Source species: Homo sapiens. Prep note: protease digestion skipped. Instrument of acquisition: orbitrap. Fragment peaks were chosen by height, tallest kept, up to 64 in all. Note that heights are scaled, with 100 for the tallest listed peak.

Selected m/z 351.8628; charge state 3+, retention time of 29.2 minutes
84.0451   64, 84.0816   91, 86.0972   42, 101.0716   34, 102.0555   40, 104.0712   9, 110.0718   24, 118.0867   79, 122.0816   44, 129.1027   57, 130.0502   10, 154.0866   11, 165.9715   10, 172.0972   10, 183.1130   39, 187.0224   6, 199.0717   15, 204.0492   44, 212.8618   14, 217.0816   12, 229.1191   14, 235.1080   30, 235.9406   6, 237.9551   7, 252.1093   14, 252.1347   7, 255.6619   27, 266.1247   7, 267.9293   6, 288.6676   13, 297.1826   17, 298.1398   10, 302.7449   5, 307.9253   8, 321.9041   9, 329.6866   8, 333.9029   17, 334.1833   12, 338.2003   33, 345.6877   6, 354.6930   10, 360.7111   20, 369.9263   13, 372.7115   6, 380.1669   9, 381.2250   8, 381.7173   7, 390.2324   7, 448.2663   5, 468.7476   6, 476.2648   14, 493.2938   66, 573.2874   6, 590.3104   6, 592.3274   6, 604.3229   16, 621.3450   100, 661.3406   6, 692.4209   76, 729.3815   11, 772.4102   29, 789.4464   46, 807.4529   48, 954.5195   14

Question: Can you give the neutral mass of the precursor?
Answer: 1052.567 Da, where the mass equals 3 times (m/z − 1.00728).

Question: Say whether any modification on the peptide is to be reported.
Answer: No reportable modification.

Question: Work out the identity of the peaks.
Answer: 118.0867: y1, 493.2938: b4, 621.3450: b5, 360.7111: b6^2, 807.4529: b7, 468.7476: b8^2, 229.1191: y2-H2O, 476.2648: b4-NH3, 604.3229: b5-NH3, 789.4464: b7-H2O, 380.1669: int. NHQ, 84.0451: E-H2O immonium, 84.0816: K-NH3 immonium, 86.0972: L/I immonium, 101.0716: Q immonium, 102.0555: E immonium, 110.0718: H immonium

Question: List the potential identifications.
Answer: {"KLNHQVSEV": "98%"}

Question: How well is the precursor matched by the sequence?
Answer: With a calculated m/z of 351.8611, the error comes to +4.8 ppm.